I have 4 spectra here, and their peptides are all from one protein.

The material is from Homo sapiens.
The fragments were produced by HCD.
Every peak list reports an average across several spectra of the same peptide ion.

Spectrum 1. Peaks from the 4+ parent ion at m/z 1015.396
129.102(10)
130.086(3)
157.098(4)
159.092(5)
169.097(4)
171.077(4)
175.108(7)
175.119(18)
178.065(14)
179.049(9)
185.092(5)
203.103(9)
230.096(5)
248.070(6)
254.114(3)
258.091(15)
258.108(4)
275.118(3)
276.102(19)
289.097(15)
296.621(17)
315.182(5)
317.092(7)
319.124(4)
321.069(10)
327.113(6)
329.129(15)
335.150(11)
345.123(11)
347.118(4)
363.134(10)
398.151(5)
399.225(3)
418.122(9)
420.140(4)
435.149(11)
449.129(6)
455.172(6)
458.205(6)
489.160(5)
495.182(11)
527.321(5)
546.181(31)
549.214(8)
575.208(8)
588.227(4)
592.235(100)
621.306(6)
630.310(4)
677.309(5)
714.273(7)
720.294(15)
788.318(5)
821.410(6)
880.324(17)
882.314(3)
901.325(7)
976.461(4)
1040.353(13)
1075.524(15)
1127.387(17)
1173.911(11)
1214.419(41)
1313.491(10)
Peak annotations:
mz,ion
175.119,y1 +R
335.150,y2 +C(cam)
495.182,y3 +C(cam)
592.235,y4 +P
296.621,y4^2
720.294,y5 +Q
880.324,y6 +C(cam)
1040.353,y7 +C(cam)
1127.387,y8 +S
1214.419,y9 +S
1313.491,y10 +V
901.325,y14^2
1173.911,y18^2
203.103,b2 +TT
363.134,b3 +C(cam)
549.214,b4 +W
677.309,b5 +K
976.461,b8 +PTT
1075.524,b9 +V
575.208,y4-17
185.092,b2-18
345.123,b3-18
630.310,b11-18^2
175.108,a2
169.097,internal-PA
230.096,internal-PC(cam)-28
248.070,internal-C(cam)S
258.091,internal-PC(cam)
289.097,internal-C(cam)Q
315.182,internal-WK
319.124,internal-C(cam)W-28
321.069,internal-C(cam)C(cam)
329.129,internal-PAC(cam)
347.118,internal-C(cam)W
399.225,internal-PTTV
418.122,internal-PC(cam)C(cam)
420.140,internal-C(cam)C(cam)V
449.129,internal-C(cam)C(cam)Q
489.160,internal-PAC(cam)C(cam)
546.181,internal-PC(cam)C(cam)Q
588.227,internal-PAC(cam)C(cam)V
714.273,internal-PC(cam)C(cam)QPA
159.092,immonium W
Leading candidate: TTC(cam)WKPTTVTTC(cam)SSTPC(cam)C(cam)QPAC(cam)C(cam)VSSC(cam)C(cam)QPC(cam)C(cam)R (99%)

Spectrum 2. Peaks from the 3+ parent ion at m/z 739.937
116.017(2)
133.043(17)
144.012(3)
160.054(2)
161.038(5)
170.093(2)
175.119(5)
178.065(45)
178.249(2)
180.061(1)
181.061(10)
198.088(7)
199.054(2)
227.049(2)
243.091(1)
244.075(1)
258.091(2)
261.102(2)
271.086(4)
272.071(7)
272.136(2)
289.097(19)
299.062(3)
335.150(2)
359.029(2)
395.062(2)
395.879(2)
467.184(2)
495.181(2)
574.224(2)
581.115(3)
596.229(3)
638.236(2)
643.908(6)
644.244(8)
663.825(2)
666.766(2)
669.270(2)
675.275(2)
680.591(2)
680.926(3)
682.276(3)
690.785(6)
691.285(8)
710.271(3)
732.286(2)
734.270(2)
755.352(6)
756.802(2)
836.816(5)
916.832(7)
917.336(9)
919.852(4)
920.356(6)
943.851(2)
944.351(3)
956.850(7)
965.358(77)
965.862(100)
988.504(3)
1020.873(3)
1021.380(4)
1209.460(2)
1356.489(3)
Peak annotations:
mz,ion
175.119,y1 +R
335.150,y2 +C(cam)
495.181,y3 +C(cam)
596.229,y4 +T
710.271,y5 +N
1356.489,y10
756.802,y11^2 +R
836.816,y12^2 +C(cam)
916.832,y13^2 +C(cam)
965.358,y14^2 +P
643.908,y14^3
289.097,b2 +C(cam)Q
956.850,y14-17^2
1020.873,y15-17^2
271.086,b2-18
272.071,b2-17
133.043,a1
261.102,a2
574.224,internal-PC(cam)C(cam)R
644.244,y14^3 iso1
917.336,y13^2 iso1
965.862,y14^2 iso1
1021.380,y15-17^2 iso1
Leading candidate: C(cam)QPC(cam)C(cam)RPTC(cam)C(cam)QNTC(cam)C(cam)R (99%)

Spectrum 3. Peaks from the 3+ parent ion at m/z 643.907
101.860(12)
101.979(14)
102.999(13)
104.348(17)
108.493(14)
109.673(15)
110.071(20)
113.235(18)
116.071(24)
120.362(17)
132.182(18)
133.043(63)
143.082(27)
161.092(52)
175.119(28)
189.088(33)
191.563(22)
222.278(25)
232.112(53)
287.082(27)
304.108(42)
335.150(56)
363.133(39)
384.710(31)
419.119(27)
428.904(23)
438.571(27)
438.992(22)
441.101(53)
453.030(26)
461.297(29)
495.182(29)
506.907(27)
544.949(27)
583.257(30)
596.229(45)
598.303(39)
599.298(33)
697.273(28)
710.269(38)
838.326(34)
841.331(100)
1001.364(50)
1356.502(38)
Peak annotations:
mz,ion
175.119,y1 +R
335.150,y2 +C(cam)
495.182,y3 +C(cam)
596.229,y4 +T
710.269,y5 +N
838.326,y6 +Q
1356.502,y10
133.043,immonium C(cam)
Leading candidate: PC(cam)C(cam)RPTC(cam)C(cam)QNTC(cam)C(cam)R (99%)

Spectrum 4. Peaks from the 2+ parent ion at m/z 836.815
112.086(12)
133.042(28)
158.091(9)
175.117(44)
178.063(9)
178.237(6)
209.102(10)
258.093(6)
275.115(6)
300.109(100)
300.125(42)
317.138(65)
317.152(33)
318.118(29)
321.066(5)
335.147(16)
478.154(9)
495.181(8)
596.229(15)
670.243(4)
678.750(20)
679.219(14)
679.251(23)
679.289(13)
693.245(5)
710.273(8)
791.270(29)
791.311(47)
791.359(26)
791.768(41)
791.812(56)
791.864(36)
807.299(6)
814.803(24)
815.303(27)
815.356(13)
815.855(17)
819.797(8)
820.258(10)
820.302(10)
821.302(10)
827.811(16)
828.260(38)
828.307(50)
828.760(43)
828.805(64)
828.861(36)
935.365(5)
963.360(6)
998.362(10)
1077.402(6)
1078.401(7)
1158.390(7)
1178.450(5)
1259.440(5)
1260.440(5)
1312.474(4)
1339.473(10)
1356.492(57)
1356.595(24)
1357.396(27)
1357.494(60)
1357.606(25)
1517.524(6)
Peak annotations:
mz,ion
175.117,y1 +R
335.147,y2 +C(cam)
495.181,y3 +C(cam)
596.229,y4 +T
710.273,y5 +N
998.362,y7 +C(cam)Q
1158.390,y8 +C(cam)
1259.440,y9 +T
1356.492,y10 +P
678.750,y10^2
317.138,b2 +C(cam)R
963.360,b7
1077.402,b8 +N
1178.450,b9 +T
158.091,y1-17
478.154,y3-17
693.245,y5-17
821.302,y6-17
1339.473,y10-17
670.243,y10-17^2
300.109,b2-17
133.042,a1
935.365,a7
827.811,prec-18^2
828.307,prec-17^2
112.086,immonium R-17
679.251,y10^2 iso1
828.805,prec-17^2 iso1
1078.401,b8 iso1
1260.440,y9 iso1
1357.494,y10 iso1
Leading candidate: C(cam)RPTC(cam)C(cam)QNTC(cam)C(cam)R (99%)

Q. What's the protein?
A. Keratin-associated protein 9-2 (KRTAP9-2, Q9BYQ4).

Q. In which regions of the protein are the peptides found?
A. TTCWKPTTVTTCSSTPCCQPACCVSSCCQPCCR (21-53), CQPCCRPTCCQNTCCR (48-63), PCCRPTCCQNTCCR (50-63), CRPTCCQNTCCR (52-63).

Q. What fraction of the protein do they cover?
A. They account for 43 of the protein's 174 residues (25%).